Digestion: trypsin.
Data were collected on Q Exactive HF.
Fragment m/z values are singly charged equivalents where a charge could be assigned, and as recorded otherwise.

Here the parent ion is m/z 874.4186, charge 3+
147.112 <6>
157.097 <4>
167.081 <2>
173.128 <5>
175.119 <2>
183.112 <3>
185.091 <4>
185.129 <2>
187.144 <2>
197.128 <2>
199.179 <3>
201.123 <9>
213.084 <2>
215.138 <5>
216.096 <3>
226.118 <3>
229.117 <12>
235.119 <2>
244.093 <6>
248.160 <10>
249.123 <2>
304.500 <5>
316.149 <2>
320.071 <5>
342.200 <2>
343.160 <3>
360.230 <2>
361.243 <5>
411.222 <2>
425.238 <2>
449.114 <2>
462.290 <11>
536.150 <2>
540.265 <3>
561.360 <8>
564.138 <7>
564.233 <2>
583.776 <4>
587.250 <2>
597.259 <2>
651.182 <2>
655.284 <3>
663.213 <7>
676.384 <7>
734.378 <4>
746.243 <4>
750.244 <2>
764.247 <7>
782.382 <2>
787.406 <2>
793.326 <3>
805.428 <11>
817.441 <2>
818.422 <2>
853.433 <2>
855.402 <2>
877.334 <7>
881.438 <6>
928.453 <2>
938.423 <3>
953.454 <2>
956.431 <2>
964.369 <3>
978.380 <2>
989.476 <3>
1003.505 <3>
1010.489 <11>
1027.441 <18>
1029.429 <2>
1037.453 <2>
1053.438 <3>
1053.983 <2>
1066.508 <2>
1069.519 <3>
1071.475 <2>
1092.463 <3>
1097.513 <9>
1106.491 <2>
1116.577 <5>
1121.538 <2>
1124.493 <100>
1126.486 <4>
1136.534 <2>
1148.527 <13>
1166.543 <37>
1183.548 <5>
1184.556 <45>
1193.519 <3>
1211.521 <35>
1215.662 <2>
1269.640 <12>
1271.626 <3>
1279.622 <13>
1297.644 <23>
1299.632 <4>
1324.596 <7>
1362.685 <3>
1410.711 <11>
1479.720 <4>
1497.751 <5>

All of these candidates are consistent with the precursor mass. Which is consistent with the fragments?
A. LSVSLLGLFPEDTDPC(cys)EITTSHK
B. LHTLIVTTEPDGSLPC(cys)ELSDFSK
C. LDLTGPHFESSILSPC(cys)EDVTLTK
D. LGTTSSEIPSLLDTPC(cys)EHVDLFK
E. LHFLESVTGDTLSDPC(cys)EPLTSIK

C fits best. b and y ion matches: 3 for A, 1 for B, 21 for C, 1 for D and 2 for E.

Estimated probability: 90%
Interpreted peaks: 147.112 y1 | 157.097 internal-SP-CO | 167.081 internal-SP-H2O | 185.091 internal-SP | 187.144 internal-LT-CO | 197.128 internal-LT-H2O | 201.123 a2 | 215.138 internal-LT | 229.117 b2 | 235.119 internal-PH | 248.160 y2 | 316.149 internal-DVT | 320.071 internal-PC(cys) | 342.200 b3 | 361.243 y3 | 425.238 b4-H2O | 449.114 internal-PC(cys)E | 462.290 y4 | 540.265 b10-H2O 2+ | 561.360 y5 | 564.138 internal-PC(cys)ED | 583.776 b11-H2O 2+ | 597.259 y10-H2O 2+ | 676.384 y6 | 734.378 b7 | 805.428 y7 | 881.438 b8 | 1010.489 b9 | 1027.441 y8 | 1069.519 a10 | 1071.475 b19-H2O 2+ | 1097.513 b10 | 1106.491 y9-H2O | 1124.493 y9 | 1166.543 b11-H2O | 1184.556 b11 | 1193.519 y10-H2O | 1211.521 y10 | 1269.640 a12 | 1279.622 b12-H2O | 1297.644 b12 | 1324.596 y11 | 1410.711 b13 | 1497.751 b14